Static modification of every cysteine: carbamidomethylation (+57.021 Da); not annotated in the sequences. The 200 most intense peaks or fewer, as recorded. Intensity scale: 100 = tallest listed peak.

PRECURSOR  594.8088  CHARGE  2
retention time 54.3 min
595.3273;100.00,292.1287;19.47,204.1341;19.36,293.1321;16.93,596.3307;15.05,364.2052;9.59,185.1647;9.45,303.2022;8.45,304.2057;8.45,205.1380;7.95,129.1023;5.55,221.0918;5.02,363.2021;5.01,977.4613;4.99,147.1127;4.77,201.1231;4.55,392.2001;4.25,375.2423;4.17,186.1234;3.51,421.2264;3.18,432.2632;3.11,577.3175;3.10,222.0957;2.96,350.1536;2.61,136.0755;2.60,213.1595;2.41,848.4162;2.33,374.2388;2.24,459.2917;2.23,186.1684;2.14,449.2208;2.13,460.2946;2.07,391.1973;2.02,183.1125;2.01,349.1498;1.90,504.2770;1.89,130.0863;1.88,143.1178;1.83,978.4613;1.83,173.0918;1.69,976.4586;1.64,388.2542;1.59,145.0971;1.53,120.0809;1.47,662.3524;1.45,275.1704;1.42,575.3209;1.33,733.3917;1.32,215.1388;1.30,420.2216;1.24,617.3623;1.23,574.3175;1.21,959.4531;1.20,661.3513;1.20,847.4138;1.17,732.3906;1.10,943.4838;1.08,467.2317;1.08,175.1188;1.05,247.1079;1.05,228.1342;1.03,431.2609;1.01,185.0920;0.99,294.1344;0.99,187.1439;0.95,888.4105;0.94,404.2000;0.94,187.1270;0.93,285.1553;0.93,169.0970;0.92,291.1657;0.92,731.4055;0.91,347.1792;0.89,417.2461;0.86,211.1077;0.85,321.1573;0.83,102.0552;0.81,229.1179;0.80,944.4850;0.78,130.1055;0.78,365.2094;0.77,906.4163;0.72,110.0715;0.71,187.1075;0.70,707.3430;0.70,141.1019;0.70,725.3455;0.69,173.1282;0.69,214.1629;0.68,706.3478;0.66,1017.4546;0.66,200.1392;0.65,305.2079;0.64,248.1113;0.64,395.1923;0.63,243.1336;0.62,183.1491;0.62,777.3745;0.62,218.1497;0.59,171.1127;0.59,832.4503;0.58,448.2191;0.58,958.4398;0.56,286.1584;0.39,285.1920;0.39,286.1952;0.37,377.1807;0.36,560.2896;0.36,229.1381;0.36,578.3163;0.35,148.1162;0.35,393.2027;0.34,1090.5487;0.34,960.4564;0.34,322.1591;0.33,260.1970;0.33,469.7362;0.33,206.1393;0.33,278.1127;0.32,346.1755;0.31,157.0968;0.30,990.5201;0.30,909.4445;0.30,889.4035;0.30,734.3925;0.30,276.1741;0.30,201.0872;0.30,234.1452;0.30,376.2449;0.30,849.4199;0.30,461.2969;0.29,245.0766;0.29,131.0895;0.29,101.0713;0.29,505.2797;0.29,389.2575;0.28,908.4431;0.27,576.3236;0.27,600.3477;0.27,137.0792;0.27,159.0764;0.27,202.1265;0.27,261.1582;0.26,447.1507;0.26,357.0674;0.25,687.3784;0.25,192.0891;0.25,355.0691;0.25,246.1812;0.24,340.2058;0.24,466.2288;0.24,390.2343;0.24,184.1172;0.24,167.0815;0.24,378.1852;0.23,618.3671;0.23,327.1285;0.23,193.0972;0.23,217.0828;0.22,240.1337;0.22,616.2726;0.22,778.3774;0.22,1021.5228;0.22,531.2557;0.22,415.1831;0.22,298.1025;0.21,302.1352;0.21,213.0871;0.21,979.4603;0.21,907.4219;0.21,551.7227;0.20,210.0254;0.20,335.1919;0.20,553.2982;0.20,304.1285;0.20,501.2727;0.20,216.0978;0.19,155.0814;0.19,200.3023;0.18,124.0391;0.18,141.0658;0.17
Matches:
* VIEDASN[+0.9840]ALGAK | near certain
Chemical formula: C50H85N13O20 | Theoretical neutral mass: 1187.6034 Da | Error: -0.3 ppm | Bonds covered: 10 of 11 | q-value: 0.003
Ions assigned: y1 (147.1127); y2 (218.1497); y3 (275.1704); y4 (388.2542); y5 (459.2917); y6 (574.3175); y7 (661.3513); y8 (732.3906); y9 (847.4138); y10 (976.4586); b2 (213.1595); y1-H2O (129.1023); y1-NH3 (130.0863); y2-H2O (200.1392); y2-NH3 (201.1231); y10-H2O (958.4398); a2 (185.1647); imm. E (102.0552); y1-H2O 13C (130.1055); y1-NH3 13C (131.0895); y1 13C (148.1162); a2 13C (186.1684); y2-NH3 13C (202.1265); b2 13C (214.1629); y3 13C (276.1741); y4 13C (389.2575)

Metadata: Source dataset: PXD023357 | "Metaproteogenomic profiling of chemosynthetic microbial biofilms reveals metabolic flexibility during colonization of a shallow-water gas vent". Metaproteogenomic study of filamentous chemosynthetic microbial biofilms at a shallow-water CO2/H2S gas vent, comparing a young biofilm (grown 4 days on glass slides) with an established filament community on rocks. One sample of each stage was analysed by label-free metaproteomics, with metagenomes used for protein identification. Experimental condition: organism: microbial mat metagenome (Epsilon- and Gammaproteobacteria); material: filamentous microbial biofilm; setting: shallow-water marine gas vent, about 3 m depth; extract: total protein, Laemmli buffer and urea, in-gel trypsin digest; method: label-free nanoLC-MS/MS, C18, Q Exactive HF, data-dependent acquisition. The sample was digested using trypsin.